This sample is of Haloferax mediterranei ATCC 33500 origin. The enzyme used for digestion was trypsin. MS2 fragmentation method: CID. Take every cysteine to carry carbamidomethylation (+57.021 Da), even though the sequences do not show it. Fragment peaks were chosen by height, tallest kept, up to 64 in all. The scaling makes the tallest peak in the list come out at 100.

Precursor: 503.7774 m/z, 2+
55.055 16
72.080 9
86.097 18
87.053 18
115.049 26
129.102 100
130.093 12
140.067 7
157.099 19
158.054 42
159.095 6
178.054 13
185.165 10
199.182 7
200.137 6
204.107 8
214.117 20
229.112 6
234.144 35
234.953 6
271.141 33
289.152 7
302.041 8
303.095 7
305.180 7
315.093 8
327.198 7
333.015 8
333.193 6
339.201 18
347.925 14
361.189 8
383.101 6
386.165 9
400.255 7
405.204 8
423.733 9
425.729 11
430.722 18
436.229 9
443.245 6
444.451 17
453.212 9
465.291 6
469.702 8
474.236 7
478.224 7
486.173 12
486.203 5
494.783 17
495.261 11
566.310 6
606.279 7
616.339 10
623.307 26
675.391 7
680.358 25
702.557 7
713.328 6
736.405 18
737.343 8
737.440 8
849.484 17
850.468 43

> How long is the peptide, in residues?
The peptide has 10 residues.

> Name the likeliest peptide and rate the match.
1. GVGLDFLASK - 90%

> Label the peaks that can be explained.
  72.080 imm(V)
  86.097 imm(L/I)
  129.102 a2
  157.099 b2
  214.117 b3
  234.144 y2
  305.180 y3
  327.198 b4
  400.255 y4-H2O
  425.729 y8++
  494.783 parent-H2O++
  495.261 parent-NH3++
  680.358 y6
  850.468 y8

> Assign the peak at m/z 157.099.
The annotation at m/z 157.099 is b2, which stands for the first 2 residues (GV), charge 1+.

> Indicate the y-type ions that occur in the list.
y2, y3, y6 and y8.

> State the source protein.
ABC transporter permease (ugpA, I3R8K5), residues 188 to 197.

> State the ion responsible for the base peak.
mz=129.102; ion=a2; description=the first 2 residues (GV), charge 1+, minus CO